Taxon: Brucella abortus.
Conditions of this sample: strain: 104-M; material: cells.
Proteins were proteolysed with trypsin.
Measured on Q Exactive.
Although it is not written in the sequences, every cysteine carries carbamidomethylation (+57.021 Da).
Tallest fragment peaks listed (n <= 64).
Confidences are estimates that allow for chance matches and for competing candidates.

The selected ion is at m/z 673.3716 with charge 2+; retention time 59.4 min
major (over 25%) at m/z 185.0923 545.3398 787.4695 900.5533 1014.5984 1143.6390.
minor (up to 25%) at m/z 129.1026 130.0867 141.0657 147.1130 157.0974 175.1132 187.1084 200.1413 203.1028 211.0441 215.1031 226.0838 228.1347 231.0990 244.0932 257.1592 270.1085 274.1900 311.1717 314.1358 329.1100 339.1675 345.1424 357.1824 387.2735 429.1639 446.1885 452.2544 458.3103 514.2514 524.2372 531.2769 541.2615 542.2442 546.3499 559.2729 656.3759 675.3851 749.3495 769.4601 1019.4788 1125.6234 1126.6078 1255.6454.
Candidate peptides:
1. TTENLLESALVR - 0.99
PTMs: none | Formula: C57H100N16O21 | Precursor mass error: +2.8 ppm | Order not shown by the fragments: L6-E7, V11-R12
Labelled peaks:
185.0923	b2-H2O
200.1413	internal NL-CO
203.1028	b2
226.0838	internal EN-H2O
228.1347	internal NL
231.0990	internal TE
244.0932	internal EN
257.1592	y2-NH3
274.1900	y2
314.1358	b3-H2O
345.1424	internal TEN
387.2735	y3
429.1639	b4-NH3
446.1885	b4
458.3103	y4
531.2769	a5
541.2615	b5-H2O
542.2442	b5-NH3
545.3398	y5
559.2729	b5
656.3759	y6-H2O
769.4601	y7-H2O
787.4695	y7
900.5533	y8
1014.5984	y9
1125.6234	y10-H2O
1126.6078	y10-NH3
1143.6390	y10